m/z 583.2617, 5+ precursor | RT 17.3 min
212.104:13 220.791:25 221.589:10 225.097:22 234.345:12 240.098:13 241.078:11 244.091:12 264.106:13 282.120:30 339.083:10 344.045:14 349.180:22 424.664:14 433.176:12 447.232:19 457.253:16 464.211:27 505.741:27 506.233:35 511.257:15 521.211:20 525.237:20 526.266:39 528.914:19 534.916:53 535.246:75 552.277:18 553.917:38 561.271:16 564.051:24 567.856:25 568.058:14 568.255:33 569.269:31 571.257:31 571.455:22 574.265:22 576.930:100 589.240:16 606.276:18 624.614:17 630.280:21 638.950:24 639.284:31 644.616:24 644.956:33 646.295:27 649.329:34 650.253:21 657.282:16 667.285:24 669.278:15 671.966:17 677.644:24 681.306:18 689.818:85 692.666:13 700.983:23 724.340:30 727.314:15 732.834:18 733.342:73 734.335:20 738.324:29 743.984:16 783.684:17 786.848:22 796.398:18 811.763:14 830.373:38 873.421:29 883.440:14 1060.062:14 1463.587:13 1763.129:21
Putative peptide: QGSHQEQSVDR[+0.9840]SGHSGSHHSHTTSQGR 40% or Q[+0.9840]GSHQEQSVDRSGHSGSHHSHTTSQGR 20% or QGSHQEQ[+0.9840]SVDRSGHSGSHHSHTTSQGR 15% or QGSHQ[+0.9840]EQSVDRSGHSGSHHSHTTSQGR 10% or other 15%
The site of the modification is ambiguous.
Source protein: Filaggrin (FLG, P20930)
Location: 2150-2176
Precursor neutral mass: 2911.272 Da
Fragment assignments for the first candidate:
282.120 → internal-GSH
433.176 → b8-17^2+
447.232 → y4
505.741 → y9^2+
521.211 → b5-17
553.917 → y16^3+
574.265 → y10^2+
606.276 → y17^3+
639.284 → a6
644.616 → y18^3+
644.956 → y18^3+ 13C
646.295 → y12^2+
649.329 → y6
650.253 → b6-17
667.285 → b6
677.644 → y19^3+
681.306 → y13-17^2+
689.818 → y13^2+
786.848 → y15^2+
830.373 → y16^2+
873.421 → y8

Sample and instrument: Sample source (organism): Homo sapiens. The sample: material: healthy skin; clinical group: healthy volunteer. Digestion: trypsin. Recorded with HCD fragmentation (instrument: Q Exactive).